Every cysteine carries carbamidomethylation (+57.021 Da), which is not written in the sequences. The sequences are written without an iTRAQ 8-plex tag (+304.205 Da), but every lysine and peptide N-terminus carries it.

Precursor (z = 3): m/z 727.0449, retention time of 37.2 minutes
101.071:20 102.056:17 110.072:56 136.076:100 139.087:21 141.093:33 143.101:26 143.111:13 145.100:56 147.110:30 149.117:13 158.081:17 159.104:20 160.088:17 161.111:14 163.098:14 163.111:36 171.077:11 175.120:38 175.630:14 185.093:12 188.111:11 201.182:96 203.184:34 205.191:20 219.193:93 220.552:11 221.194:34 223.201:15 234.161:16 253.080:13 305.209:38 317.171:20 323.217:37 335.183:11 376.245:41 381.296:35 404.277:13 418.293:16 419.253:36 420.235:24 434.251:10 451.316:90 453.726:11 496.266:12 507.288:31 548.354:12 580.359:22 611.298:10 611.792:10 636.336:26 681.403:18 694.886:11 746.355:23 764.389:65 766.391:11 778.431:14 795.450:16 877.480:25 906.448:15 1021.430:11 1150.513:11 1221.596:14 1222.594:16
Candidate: AMEQLQTDYNTEK
Certainty: 99%
Elemental formula: C79[13C]14H151N23[15N]2O32S
Theoretical neutral mass: 2178.1088 Da
Error: +1.9 ppm
Bond coverage: 10 of 12
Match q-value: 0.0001
Stretches of unproven order: Q6-D8
Fragment matches:
101.071 20 Q immonium
102.056 17 E immonium
110.072 56 unknown
136.076 100 Y immonium
139.087 21 unknown
141.093 33 unknown
143.101 26 unknown
143.111 13 unknown
145.100 56 unknown
147.110 30 unknown
149.117 13 unknown
158.081 17 unknown
159.104 20 unknown
160.088 17 unknown
161.111 14 unknown
163.098 14 unknown
163.111 36 unknown
171.077 11 unknown
175.120 38 unknown
175.630 14 unknown
185.093 12 unknown
188.111 11 unknown
201.182 96 unknown
203.184 34 unknown
205.191 20 unknown
219.193 93 unknown
220.552 11 unknown
221.194 34 unknown
223.201 15 unknown
234.161 16 unknown
253.080 13 unknown
305.209 38 intact tag
317.171 20 unknown
323.217 37 unknown
335.183 11 unknown
376.245 41 b1
381.296 35 unknown
404.277 13 unknown
418.293 16 unknown
419.253 36 unknown
420.235 24 unknown
434.251 10 unknown
451.316 90 y1
453.726 11 unknown
496.266 12 unknown
507.288 31 b2
548.354 12 unknown
580.359 22 y2
611.298 10 unknown
611.792 10 unknown
636.336 26 b3
681.403 18 y3
694.886 11 unknown
746.355 23 unknown
764.389 65 b4
766.391 11 unknown
778.431 14 y4-17
795.450 16 y4
877.480 25 b5
906.448 15 unknown
1021.430 11 unknown
1150.513 11 unknown
1221.596 14 b8
1222.594 16 b8 iso1

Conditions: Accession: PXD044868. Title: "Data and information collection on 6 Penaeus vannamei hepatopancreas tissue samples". This sample is of Penaeus vannamei origin. Sample details: material: hepatopancreas; treatment: white spot syndrome virus infection; time: 12 h post infection. Proteolytic enzyme: trypsin. These spectra were measured on Q Exactive HF.